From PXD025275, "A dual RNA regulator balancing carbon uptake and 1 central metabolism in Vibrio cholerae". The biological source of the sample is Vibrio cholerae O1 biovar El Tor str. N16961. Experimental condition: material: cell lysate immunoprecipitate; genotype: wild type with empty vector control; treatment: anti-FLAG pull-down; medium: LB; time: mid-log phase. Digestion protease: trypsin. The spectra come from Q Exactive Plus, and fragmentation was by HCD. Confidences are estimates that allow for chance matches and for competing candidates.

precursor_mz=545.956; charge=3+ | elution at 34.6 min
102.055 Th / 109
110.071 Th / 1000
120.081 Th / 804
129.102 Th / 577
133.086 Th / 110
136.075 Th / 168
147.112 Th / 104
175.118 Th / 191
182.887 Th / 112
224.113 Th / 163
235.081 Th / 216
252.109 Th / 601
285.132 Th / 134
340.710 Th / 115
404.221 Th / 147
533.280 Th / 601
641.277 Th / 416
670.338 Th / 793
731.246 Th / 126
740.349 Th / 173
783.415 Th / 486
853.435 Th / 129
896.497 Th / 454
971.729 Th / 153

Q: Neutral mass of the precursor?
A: 1634.846 Da, i.e. (m/z − 1.00728) × 3.

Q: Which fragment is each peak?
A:
175.118,y1
533.280,y4
670.338,y5
783.415,y6
896.497,y7
252.109,b2
641.277,b6
740.349,b7
853.435,b8
235.081,b2-NH3
224.113,a2
110.071,H immonium
120.081,F immonium

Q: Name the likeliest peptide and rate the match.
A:
1. NHAGFNVLLHTAWR, probability 0.99